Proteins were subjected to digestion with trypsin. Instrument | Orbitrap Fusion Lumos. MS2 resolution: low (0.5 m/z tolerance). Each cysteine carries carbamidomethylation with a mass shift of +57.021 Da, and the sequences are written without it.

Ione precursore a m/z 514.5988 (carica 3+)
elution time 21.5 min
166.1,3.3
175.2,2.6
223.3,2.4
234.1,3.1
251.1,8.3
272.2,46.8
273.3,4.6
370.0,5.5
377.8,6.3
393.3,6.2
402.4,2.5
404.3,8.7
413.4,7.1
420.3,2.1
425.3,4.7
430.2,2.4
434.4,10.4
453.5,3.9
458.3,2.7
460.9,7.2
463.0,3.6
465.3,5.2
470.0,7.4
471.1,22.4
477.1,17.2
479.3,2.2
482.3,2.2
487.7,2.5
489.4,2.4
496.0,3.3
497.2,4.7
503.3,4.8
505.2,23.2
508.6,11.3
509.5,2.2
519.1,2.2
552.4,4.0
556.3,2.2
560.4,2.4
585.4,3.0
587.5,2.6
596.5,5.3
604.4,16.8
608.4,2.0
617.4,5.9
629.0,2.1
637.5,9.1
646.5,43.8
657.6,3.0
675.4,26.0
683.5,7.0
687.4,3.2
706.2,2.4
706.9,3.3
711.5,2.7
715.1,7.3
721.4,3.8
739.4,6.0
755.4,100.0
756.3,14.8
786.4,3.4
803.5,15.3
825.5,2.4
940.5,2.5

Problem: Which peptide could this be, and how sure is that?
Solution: IHTSYHQAVTATGR [99%]

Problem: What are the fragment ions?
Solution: y12^2 at 646.5; y7 at 675.4; y5 at 505.2; y9^2 or y13-18^3 at 471.1; y13^3 at 477.1; y6 at 604.4; y8 at 803.5; prec-18^3 at 508.6; b7^2 at 434.4; y12-18^2 at 637.5; y4 at 404.3; b2 at 251.1; y13^2 at 715.1; b6 at 739.4; y10^2 at 552.4; y1 at 175.2; y9 at 940.5; y8^2 at 402.4; a2 at 223.3

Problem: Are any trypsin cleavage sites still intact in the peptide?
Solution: It has none.